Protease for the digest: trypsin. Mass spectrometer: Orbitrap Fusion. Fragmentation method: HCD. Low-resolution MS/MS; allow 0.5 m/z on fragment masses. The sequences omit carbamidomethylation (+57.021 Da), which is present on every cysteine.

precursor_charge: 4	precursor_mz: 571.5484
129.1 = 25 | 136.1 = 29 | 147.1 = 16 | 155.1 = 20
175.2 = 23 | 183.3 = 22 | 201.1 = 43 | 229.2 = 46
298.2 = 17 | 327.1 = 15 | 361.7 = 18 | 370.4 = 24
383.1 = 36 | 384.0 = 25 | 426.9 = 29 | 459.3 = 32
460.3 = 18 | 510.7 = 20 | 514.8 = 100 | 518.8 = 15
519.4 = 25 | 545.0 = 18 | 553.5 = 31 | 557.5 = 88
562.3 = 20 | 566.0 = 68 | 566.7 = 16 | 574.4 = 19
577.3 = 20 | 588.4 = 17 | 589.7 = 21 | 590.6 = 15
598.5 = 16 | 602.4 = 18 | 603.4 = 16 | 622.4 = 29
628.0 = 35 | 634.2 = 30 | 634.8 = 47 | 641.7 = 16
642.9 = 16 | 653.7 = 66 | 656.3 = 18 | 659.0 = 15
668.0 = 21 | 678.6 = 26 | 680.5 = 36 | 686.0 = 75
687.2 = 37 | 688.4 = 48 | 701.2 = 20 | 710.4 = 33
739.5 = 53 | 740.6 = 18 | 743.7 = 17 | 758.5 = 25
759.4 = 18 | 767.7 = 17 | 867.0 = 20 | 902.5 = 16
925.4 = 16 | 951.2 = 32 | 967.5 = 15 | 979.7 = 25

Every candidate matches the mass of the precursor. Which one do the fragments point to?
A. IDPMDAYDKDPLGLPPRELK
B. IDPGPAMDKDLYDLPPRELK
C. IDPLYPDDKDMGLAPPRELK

IDPGPAMDKDLYDLPPRELK (B). b and y ion matches: 10 for A, 22 for B and 11 for C.

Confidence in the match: near certain
Identified fragments:
147.1	y1
739.5	y6
370.4	y6++
426.9	y7++
967.5	y8
566.0	y9++
622.4	y10++
867.0	y14++
902.5	y15++
951.2	y16++
634.8	y16+++
979.7	y17++
653.7	y17+++
686.0	y18+++
229.2	b2
383.1	b4
925.4	b9
577.3	b11++
659.0	b12++
129.1	y1-H2O
201.1	a2
298.2	a3
136.1	immonium Y
740.6	y6 13C